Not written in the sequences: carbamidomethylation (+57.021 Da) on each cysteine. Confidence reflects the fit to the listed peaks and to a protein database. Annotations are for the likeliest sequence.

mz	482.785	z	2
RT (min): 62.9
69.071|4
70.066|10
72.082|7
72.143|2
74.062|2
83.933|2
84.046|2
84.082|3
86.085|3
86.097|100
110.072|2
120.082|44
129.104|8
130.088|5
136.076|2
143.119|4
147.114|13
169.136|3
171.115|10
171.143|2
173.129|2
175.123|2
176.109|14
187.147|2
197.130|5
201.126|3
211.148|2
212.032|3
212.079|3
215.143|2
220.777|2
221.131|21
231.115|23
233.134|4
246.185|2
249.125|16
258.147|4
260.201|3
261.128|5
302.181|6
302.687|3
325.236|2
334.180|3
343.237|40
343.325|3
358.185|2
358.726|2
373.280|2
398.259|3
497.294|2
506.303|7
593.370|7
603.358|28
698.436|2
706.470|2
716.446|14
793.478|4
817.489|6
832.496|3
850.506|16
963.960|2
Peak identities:
- 147.114: y(1) +K
- 246.185: y(2) +V
- 343.237: y(3) +P
- 506.303: y(4) +Y
- 603.358: y(5) +P
- 302.181: y(5)++
- 716.446: y(6) +L
- 358.726: y(6)++
- 817.489: y(7) +T
- 249.125: b(2) +FT
- 129.104: y(1)-H2O
- 130.088: y(1)-NH3
- 231.115: b(2)-H2O
- 221.131: a(2)
- 169.136: int(PV-CO)
- 187.147: int(TL-CO)
- 197.130: int(PV)
- 211.148: int(LP)
- 215.143: int(TL)
- 261.128: int(PY)
- 70.066: P immonium
- 72.082: V immonium
- 74.062: T immonium
- 84.082: K-NH3 immonium
- 86.097: L/I immonium
- 120.082: F immonium
- 136.076: Y immonium
Assignment: FTLPYPVK, 0.99
PTMs: none | Molecular formula: C49H73N9O11 | Share of listed intensity explained: 75% | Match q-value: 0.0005 | From protein: Very-long-chain (3R)-3-hydroxyacyl-CoA dehydratase 3 (HACD3, Q9P035) | Precursor neutral mass: 963.555 Da | Termini: one end was not made by the enzyme | Stretches of unproven order: none

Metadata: This sample is of Homo sapiens origin. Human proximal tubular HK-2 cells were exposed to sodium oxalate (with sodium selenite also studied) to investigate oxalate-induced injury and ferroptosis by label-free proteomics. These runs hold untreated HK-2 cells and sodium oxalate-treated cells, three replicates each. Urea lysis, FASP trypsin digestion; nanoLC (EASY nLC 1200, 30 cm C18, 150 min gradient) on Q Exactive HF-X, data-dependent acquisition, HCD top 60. Sample conditions: strain: HK-2; material: cells. Proteolysis: trypsin. Fragmentation technique: HCD.